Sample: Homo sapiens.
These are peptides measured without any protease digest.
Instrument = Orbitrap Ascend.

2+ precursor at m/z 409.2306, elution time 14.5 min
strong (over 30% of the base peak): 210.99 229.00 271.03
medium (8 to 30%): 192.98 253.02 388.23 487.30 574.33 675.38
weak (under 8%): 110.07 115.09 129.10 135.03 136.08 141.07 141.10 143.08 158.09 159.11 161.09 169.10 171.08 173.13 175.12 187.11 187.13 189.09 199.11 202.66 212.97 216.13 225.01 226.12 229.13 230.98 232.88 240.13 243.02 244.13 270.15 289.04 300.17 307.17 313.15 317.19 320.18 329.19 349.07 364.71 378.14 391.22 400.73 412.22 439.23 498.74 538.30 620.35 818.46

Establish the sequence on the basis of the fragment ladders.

Precursor m/z 409.2306 at 2+ works out to 816.447 Da neutral mass.

Here is the y series, read from the C-terminus and starting from water plus a proton (19.018):
y1 175.12: +156.10 = R
y3 317.19: +142.07 = maybe A + A
y4 388.23: +71.04 = A
y5 487.30: +99.07 = V
y6 574.33: +87.03 = S
y7 675.38: +101.05 = T
The whole peptide (MH+) lies 142.07 above the last y ion, matching maybe A + A

For the b series, read from the N-terminus and start from a proton (1.007):
b2 143.08: +142.07 = maybe A + A
b3 244.13: +101.05 = T

Reading, N- to C-terminus: {142.07}TSVA{142.07}R (unresolved stretches are given as masses).

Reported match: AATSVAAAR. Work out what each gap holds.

AA weighs 142.074, for the gap of 142.07.
AA weighs 142.074, for the gap of 142.07.
The whole peptide comes to 816.445 Da, against 816.447 measured.

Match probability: 99%
Fragment ions: 388.23 = y4 | 675.38 = y7 | 574.33 = y6 | 487.30 = y5 | 175.12 = y1 | 115.09 = a2 | 317.19 = y3 | 364.71 = y8-H2O++ | 329.19 = y7-H2O++ | 143.08 = b2 | 158.09 = y1-NH3 | 229.13 = y2-NH3 | 300.17 = y3-NH3 | 412.22 = b5-H2O | 244.13 = b3 | 313.15 = b4-H2O | 216.13 = a3 | 226.12 = b3-H2O